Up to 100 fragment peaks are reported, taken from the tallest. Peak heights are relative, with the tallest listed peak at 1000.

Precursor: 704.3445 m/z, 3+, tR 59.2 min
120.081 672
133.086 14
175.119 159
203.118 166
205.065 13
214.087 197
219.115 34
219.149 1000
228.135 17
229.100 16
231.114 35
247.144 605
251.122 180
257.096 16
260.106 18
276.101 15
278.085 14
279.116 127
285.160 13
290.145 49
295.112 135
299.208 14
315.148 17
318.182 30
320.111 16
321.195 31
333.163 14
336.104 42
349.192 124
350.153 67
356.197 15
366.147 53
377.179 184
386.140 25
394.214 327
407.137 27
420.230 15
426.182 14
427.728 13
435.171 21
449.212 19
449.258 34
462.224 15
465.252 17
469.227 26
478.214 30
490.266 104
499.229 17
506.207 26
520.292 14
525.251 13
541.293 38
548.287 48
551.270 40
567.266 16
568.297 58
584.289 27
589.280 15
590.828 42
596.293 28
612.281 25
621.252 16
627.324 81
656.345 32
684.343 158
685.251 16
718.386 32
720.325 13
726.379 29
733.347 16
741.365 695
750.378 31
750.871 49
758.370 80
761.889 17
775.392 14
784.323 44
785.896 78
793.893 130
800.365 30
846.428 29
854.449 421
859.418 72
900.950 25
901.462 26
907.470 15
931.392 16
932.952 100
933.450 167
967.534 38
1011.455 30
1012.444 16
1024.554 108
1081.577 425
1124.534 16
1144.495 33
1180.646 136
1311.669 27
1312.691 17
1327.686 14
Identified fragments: 120.081 = imm F | 175.119 = y1 | 205.065 = internal-GM[Oxidation] | 219.149 = a2 | 228.135 = internal-GGI | 231.114 = internal-MV | 247.144 = b2 | 251.122 = internal-FM-28 | 260.106 = internal-MAG | 276.101 = internal-AGM[Oxidation] | 279.116 = internal-FM | 290.145 = y2 | 336.104 = internal-GM[Oxidation]M | 350.153 = internal-FMA | 377.179 = y3 | 394.214 = b3 | 427.728 = y8^2 | 435.171 = internal-GM[Oxidation]MV | 490.266 = y4 | 525.251 = b4 | 541.293 = y11^2 | 568.297 = a5 | 590.828 = y12^2 | 596.293 = b5 | 627.324 = y5 | 656.345 = y13^2 | 684.343 = y6 | 726.379 = y15-64^2 | 741.365 = y7 | 758.370 = y15^2 | 793.893 = y16^2 | 854.449 = y8 | 859.418 = y17^2 | 900.950 = y18-64^2 | 931.392 = b8 | 932.952 = y18^2 | 933.450 = y18^2 isotope | 967.534 = y9 | 1012.444 = b9-18 | 1024.554 = y10 | 1081.577 = y11 | 1144.495 = b11 | 1180.646 = y12 | 1311.669 = y13
Proposed sequence: FVFMAGM[Oxidation]MVGGILGGHLSDR (fairly high, 85%); else FVFMAGMM[Oxidation]VGGILGGHLSDR (very low, 15%)
PTMs: oxidation on M7 | Calculated mass: 2110.0162 Da | Backbone bonds with an ion: 17 of 19 | Organism: Homo sapiens | Measured neutral mass: 2110.012 Da

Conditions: The sample is from Homo sapiens. Digestion: trypsin. Fragmentation used: HCD.